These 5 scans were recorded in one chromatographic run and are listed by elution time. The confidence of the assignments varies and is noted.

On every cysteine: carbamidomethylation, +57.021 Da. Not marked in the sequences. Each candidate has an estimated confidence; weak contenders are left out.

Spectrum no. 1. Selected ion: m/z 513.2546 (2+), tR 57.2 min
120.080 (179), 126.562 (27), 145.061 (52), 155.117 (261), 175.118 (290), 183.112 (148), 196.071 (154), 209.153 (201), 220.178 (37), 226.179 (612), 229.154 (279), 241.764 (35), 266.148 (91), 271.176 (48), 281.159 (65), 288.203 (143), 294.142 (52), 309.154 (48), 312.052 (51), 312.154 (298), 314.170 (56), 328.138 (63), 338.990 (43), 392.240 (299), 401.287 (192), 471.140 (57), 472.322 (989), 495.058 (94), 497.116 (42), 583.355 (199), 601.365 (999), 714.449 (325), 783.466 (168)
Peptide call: GSS[+79.9663]LEALLR (prob. 0.98)
Explained intensity: 57% | Peptide ends: one end was not made by the enzyme
Peaks accounted for: 175.118 = y1, 288.203 = y2, 401.287 = y3, 472.322 = y4, 601.365 = y5, 714.449 = y6, 145.061 = b2, 271.176 = y2-NH3, 583.355 = y5-H2O, 783.466 = y7-H3PO4, 392.240 = y7-H3PO4++, 314.170 = internal-LEA

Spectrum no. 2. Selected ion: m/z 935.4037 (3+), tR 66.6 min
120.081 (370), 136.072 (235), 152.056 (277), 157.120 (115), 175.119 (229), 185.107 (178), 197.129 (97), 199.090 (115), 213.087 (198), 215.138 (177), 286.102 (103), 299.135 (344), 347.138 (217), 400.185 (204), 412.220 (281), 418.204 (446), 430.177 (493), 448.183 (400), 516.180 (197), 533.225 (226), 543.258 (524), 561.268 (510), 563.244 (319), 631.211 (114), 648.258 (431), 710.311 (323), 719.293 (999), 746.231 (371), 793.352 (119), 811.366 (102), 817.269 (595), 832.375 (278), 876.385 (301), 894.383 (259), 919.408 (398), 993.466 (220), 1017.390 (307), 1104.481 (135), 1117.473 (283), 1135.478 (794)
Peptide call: MSQTLPTSNYFTTVSESLADDSSS[+79.9663]R (prob. 0.40); alternatively MSQTLPTSNYFTTVSESLADDS[+79.9663]SSR (prob. 0.25); alternatively MSQTLPTSNYFTTVSESLADDSS[+79.9663]SR (prob. 0.20)
Localization is not certain.
Peaks accounted for for the first candidate: 175.119 = y1, 516.180 = y4, 631.211 = y5, 746.231 = y6, 817.269 = y7, 1017.390 = y9, 347.138 = b3, 448.183 = b4, 561.268 = b5, 418.204 = y4-H3PO4, 533.225 = y5-H3PO4, 648.258 = y6-H3PO4, 719.293 = y7-H3PO4, 832.375 = y8-H3PO4, 919.408 = y9-H3PO4, 1135.478 = y11-H3PO4, 430.177 = b4-H2O, 543.258 = b5-H2O, 197.129 = internal-TL-H2O, 215.138 = internal-TL, 400.185 = internal-PTSN, 563.244 = internal-PTSNY, 710.311 = internal-PTSNYF, 120.081 = immonium F

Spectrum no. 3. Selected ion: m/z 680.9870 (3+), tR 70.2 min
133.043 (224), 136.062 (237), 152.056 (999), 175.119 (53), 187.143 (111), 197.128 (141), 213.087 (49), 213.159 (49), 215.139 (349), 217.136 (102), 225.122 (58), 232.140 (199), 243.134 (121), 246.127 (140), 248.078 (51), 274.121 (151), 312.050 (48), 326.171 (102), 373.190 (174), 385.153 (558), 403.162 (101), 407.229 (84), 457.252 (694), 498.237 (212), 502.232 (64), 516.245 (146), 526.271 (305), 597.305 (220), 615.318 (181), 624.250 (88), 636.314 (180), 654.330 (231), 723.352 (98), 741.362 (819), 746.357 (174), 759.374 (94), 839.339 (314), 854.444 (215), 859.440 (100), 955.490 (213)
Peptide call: AGAPTQY[+79.9663]PPGRGGPPPPMGR (prob. 0.25); alternatively TTSSVKSPS[+79.9663]MSLTGHSTPR (prob. 0.15); alternatively AGAPT[+79.9663]QYPPGRGGPPPPMGR (prob. 0.10)
Peaks accounted for for the first candidate: 175.119 = y1, 232.140 = y2, 654.330 = y6, 526.271 = b6

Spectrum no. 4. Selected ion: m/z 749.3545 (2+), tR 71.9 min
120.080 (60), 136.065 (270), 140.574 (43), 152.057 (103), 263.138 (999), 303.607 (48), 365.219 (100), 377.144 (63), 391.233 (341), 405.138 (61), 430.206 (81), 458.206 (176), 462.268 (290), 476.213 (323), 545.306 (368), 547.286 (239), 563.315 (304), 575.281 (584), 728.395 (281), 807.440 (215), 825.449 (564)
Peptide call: VSS[+79.9663]GYVPPPVATPF (prob. 0.45); alternatively VS[+79.9663]SGYVPPPVATPF (prob. 0.45)
Localization is not certain.
Peaks accounted for for the first candidate: 263.138 = y2, 728.395 = y7, 825.449 = y8, 807.440 = y8-H2O, 476.213 = b5-H3PO4, 575.281 = b6-H3PO4, 365.219 = internal-PPVA, 391.233 = internal-VPPP, 462.268 = internal-PPPVA, 563.315 = internal-PPPVAT, 120.080 = immonium F

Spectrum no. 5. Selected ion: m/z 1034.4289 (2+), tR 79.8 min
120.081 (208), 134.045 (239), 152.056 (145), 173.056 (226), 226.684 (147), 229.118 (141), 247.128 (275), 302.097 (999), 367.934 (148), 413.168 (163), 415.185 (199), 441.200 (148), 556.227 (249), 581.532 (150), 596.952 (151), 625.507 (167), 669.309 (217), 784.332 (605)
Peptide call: DGELPVEDDIDLS[+79.9663]DVELD (prob. 0.90)
Explained intensity: 59% | Peptide ends: one end was not made by the enzyme
Peaks accounted for: 134.045 = y1, 247.128 = y2, 173.056 = b2, 302.097 = b3, 415.185 = b4, 229.118 = y2-H2O, 441.200 = internal-PVED, 556.227 = internal-PVEDD, 669.309 = internal-PVEDDI

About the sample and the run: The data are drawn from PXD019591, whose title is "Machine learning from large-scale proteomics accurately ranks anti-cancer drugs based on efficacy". Material from Homo sapiens was analysed. Digestion of the proteins employed trypsin. The mass spectrometer was Q Exactive Plus.